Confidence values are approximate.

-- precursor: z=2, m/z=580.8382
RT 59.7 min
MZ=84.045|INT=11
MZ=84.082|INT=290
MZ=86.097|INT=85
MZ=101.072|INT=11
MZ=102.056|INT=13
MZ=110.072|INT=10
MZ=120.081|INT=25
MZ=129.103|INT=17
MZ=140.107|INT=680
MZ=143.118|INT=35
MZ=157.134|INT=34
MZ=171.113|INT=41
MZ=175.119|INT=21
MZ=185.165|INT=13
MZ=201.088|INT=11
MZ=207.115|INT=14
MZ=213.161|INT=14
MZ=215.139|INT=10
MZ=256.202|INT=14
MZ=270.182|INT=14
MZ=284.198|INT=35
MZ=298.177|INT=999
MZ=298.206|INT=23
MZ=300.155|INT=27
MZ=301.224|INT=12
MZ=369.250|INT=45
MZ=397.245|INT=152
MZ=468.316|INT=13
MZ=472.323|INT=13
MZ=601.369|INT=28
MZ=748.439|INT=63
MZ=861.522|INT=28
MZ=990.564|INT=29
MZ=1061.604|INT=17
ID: VAELFEK(+56.03)LR (low, 40%)
Precursor neutral mass: 1159.662 Da
Interpreted peaks:
MZ=84.045|INT=11 [Imm-E-H2O]
MZ=84.082|INT=290 [?]
MZ=86.097|INT=85 [Imm-L/I]
MZ=101.072|INT=11 [?]
MZ=102.056|INT=13 [Imm-E]
MZ=110.072|INT=10 [?]
MZ=120.081|INT=25 [Imm-F]
MZ=129.103|INT=17 [?]
MZ=140.107|INT=680 [?]
MZ=143.118|INT=35 [a(2)+]
MZ=157.134|INT=34 [?]
MZ=171.113|INT=41 [b(2)+]
MZ=175.119|INT=21 [y(1)+]
MZ=185.165|INT=13 [?]
MZ=201.088|INT=11 [?]
MZ=207.115|INT=14 [?]
MZ=213.161|INT=14 [?]
MZ=215.139|INT=10 [?]
MZ=256.202|INT=14 [?]
MZ=270.182|INT=14 [?]
MZ=284.198|INT=35 [?]
MZ=298.177|INT=999 [?]
MZ=298.206|INT=23 [?]
MZ=300.155|INT=27 [b(3)+]
MZ=301.224|INT=12 [?]
MZ=369.250|INT=45 [?]
MZ=397.245|INT=152 [?]
MZ=468.316|INT=13 [?]
MZ=472.323|INT=13 [y(3)+]
MZ=601.369|INT=28 [y(4)+]
MZ=748.439|INT=63 [y(5)+]
MZ=861.522|INT=28 [y(6)+]
MZ=990.564|INT=29 [y(7)+]
MZ=1061.604|INT=17 [y(8)+]

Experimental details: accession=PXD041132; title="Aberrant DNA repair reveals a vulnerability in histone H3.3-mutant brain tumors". The specimen is from Homo sapiens. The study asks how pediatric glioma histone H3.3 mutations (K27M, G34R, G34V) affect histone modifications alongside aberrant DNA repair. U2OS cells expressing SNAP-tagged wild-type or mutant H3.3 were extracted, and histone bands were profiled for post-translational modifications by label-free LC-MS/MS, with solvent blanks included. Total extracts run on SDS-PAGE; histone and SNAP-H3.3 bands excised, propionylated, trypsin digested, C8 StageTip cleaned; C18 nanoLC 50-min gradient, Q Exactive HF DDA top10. Experimental condition: strain: U2OS; material: cells (histone gel bands from total extract). Protease: trypsin. The measurements used Q Exactive HF as the mass spectrometer and HCD for fragmentation.